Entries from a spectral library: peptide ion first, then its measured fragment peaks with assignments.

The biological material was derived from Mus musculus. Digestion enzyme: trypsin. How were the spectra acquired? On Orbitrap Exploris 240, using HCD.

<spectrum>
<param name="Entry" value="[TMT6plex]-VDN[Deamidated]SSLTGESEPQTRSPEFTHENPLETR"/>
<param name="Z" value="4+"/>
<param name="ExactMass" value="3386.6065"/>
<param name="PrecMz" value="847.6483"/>
<peak_mz>110.070 120.079 138.053 138.143 175.116 183.146 187.068 213.083 227.099 228.108 230.166 248.177 276.162 288.115 329.233 340.180 376.269 444.258 462.268 465.235 474.240 498.241 559.284 615.336 628.306 646.313 680.325 699.326 712.348 715.332 729.376 733.343 767.390 818.438 819.429 829.364 840.786 858.418 907.439 907.680 943.446 947.471 963.455 995.475 1004.495 1011.966 1019.983 1020.567 1026.488 1059.505 1072.996 1128.016 1128.522 1146.528 1183.055 1188.047 1197.052 1221.051 1243.590 1271.572 1349.611 1425.671 1698.123 2764.519</peak_mz>
<rel>100 25 7 7 27 8 12 8 7 24 42 19 39 13 16 9 9 26 22 9 9 18 79 67 15 17 10 8 13 30 39 66 7 9 12 8 8 39 10 8 8 18 10 18 12 13 60 8 10 11 18 10 17 13 9 13 13 24 11 17 13 7 8 8</rel>
<ann>"imm. H" "imm. F" "" "" "y1" "" "internal GE" "" "internal EP" "" "cleaved tag" "" "y2" "internal TGE" "b1" "internal PLE" "" "b2" "" "" "" "y8++" "b3" "y5" "b4-H2O" "b4" "y17+++" "" "y6-NH3" "b5-H2O" "y6" "b5" "" "" "" "" "" "y7" "y15++" "" "" "b7" "" "y8" "b8" "" "y17++" "" "" "" "b18++" "y19++" "y19++ M+1" "b19++" "" "b20-H2O++" "b20++" "y21++" "y10" "y22++" "b11" "" "" ""</ann>
</spectrum>
Confidence: high, 99%

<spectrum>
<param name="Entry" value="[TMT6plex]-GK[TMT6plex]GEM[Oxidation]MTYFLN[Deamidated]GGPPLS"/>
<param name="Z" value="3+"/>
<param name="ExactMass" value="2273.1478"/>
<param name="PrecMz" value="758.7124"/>
<peak_mz>116.069 120.079 136.074 145.059 155.079 167.115 173.053 173.089 183.146 195.110 211.141 213.120 230.074 230.166 233.161 252.130 280.198 283.140 308.192 316.182 397.875 401.757 413.233 415.754 457.273 489.270 508.794 522.791 540.792 554.790 559.317 564.310 573.314 583.300 591.316 596.308 605.313 640.847 645.839 654.844 664.830 672.846 677.837 686.842 714.379 728.377 746.378 760.375 784.918 802.920 803.423 816.916 830.500 842.430 870.941 874.429 899.451 902.939 922.446 931.449 1044.573 1145.622 1308.683 1372.676</peak_mz>
<rel>10 43 16 6 13 5 12 4 20 6 17 6 10 17 7 7 5 4 9 19 10 5 47 12 5 13 6 15 7 19 11 14 46 8 10 21 67 28 11 61 6 28 18 100 26 48 30 85 16 5 5 26 5 12 9 8 13 10 4 13 5 5 4 5</rel>
<ann>"" "imm. F" "imm. Y" "internal N[Deamidated]G-CO" "internal GP" "internal PP-CO" "internal N[Deamidated]G" "" "internal PL-CO" "internal PP" "internal PL" "" "internal N[Deamidated]GG" "cleaved tag" "" "internal GPP" "" "" "internal PPL" "y3" "" "" "y4" "b4++" "" "b5++" "" "" "" "b6++" "" "" "" "" "" "b7-H2O++" "b7++" "" "" "" "" "" "b8-H2O++" "b8++" "" "" "" "b9++" "" "" "" "b10++" "b4" "" "" "b11++" "" "b12++" "b13-H2O++" "b13++" "b6-CH4SO" "b7-CH4SO" "b8-CH4SO" "b8"</ann>
</spectrum>
Confidence: fairly high, 95%

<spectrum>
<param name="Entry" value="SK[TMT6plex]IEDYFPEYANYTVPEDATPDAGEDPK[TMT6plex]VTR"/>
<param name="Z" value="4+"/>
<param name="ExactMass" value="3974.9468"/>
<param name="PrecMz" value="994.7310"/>
<peak_mz>120.079 136.074 173.126 175.116 186.085 199.105 227.099 230.167 245.073 247.104 250.115 278.109 279.093 342.124 349.146 361.145 362.165 385.166 390.160 413.161 415.154 415.270 432.181 445.290 461.196 496.196 514.206 558.210 558.373 575.237 585.206 601.331 672.409 687.412 707.368 738.297 757.892 793.409 802.437 812.505 821.332 829.531 850.923 915.442 937.505 944.556 954.962 955.464 963.968 965.498 1014.003 1084.569 1098.403 1112.563 1130.618 1201.653 1338.655 1396.707 1413.730 1501.716 1514.775 1572.752 1926.925 1927.925</peak_mz>
<rel>15 26 3 6 4 19 40 8 3 4 3 6 3 25 5 11 4 4 16 12 3 27 3 9 8 11 9 4 7 7 10 18 4 8 20 5 6 10 46 11 3 100 5 4 8 5 3 5 30 35 3 20 7 56 6 15 8 3 32 3 4 3 4 6</rel>
<ann>"imm. F" "imm. Y" "" "y1" "internal AN" "internal TP" "internal PE" "cleaved tag" "internal ED" "" "internal NY-CO" "internal NY" "internal DY" "internal PED" "internal YAN" "" "" "internal DATP" "internal PEY" "internal PEDA" "" "y5++" "" "b2" "internal PEYA" "" "internal PEDAT" "" "b3" "internal PEYAN" "internal PDAGED" "y9++" "" "b4" "y11++" "internal PEYANY" "y12++" "y13++" "b5" "y5-NH3" "" "y5" "y14++" "y15++" "a6" "y6" "y16-H2O++" "y16-H2O++ M+1" "y16++" "b6" "" "a7" "" "b7" "y8" "y9" "b9" "y11-NH3" "y11" "b10" "y12" "b11" "y16" "y16 M+1"</ann>
</spectrum>
Confidence: high, 99%

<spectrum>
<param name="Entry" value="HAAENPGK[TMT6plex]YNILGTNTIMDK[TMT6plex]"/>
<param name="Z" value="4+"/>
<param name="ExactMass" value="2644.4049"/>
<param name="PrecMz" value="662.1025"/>
<peak_mz>110.070 120.079 136.074 136.085 169.131 181.106 187.141 198.084 209.100 216.095 230.166 248.177 262.126 272.682 280.136 299.131 356.150 376.270 395.221 409.177 447.306 451.761 475.580 475.915 491.295 506.191 506.310 512.332 517.775 523.217 544.357 563.821 599.305 622.333 634.365 647.320 647.814 656.325 698.868 712.865 735.414 748.405 755.411 768.398 769.409 789.431 797.917 826.445 836.460 839.431 848.940 874.519 902.517 905.460 912.782 933.477 947.478 1015.597 1032.516 1072.617 1103.547 1216.632 1287.687 1329.709</peak_mz>
<rel>36 3 6 3 3 15 6 7 40 8 29 9 9 3 7 3 3 42 6 9 6 3 3 4 43 3 2 3 11 23 9 3 7 100 4 3 4 33 10 19 16 5 5 3 6 11 6 3 6 3 3 3 5 4 3 3 2 4 2 3 6 4 3 3</rel>
<ann>"imm. H" "" "imm. Y" "" "" "a2" "" "internal TN-H2O" "b2" "internal TN" "cleaved tag" "" "b3-H2O" "" "b3" "" "" "y1" "" "b4" "" "" "b11+++" "b11+++ M+1" "y2" "b5-NH3" "" "internal PGK[TMT6plex]" "b8++" "b5" "" "" "b9++" "y3" "" "b10-H2O++" "b10-NH3++" "b10++" "" "b11++" "y4" "" "" "" "b12++" "internal PGK[TMT6plex]YN" "b13++" "" "y5" "b14-H2O++" "" "" "internal PGK[TMT6plex]YNI" "b15++" "" "y6-NH3" "b16-NH3++" "" "" "" "" "" "" ""</ann>
</spectrum>
Confidence: high, 99%

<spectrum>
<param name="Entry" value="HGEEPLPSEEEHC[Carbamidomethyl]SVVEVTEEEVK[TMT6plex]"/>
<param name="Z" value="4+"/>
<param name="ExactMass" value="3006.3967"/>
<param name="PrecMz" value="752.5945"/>
<peak_mz>110.070 136.073 175.116 183.110 195.085 201.120 203.099 211.104 213.084 228.100 228.110 229.115 230.166 231.094 241.078 248.177 259.088 294.140 306.115 312.149 324.125 370.119 375.266 376.270 453.166 475.337 481.250 529.825 550.217 586.368 604.376 635.304 663.299 686.281 709.268 715.405 733.416 755.304 755.804 764.809 766.294 766.796 778.663 788.307 800.802 809.810 810.312 836.340 836.846 844.445 845.347 845.850 850.341 850.841 859.344 859.846 862.456 908.878 963.505 973.398 973.899 1037.384 1234.497 1235.503</peak_mz>
<rel>61 5 4 17 22 9 11 5 6 14 5 8 21 14 13 17 11 6 7 6 12 5 5 100 36 68 5 5 7 5 42 11 35 13 6 7 29 6 10 11 11 14 5 5 14 22 26 4 10 5 8 19 12 32 12 19 12 12 7 7 24 6 10 14</rel>
<ann>"imm. H" "" "" "internal VT-H2O" "b2" "internal VT" "internal TE-CO" "internal VE-H2O" "internal TE-H2O" "" "" "internal VE" "cleaved tag" "internal TE" "internal EE-H2O" "" "internal EE" "" "b3-H2O" "" "b3" "" "" "y1" "b4" "y2" "" "" "b5" "y3-H2O" "y3" "a6" "b6" "b12++" "internal PSEEEH" "y4-H2O" "y4" "" "" "" "b13++" "b13++ M+1" "" "" "b14-H2O++" "b14++" "b14++ M+1" "" "" "y5-H2O" "" "" "b15-H2O++" "" "b15++" "b15++ M+1" "y5" "b16++" "y6" "b17++" "" "" "b11" "b11 M+1"</ann>
</spectrum>
Confidence: high, 99%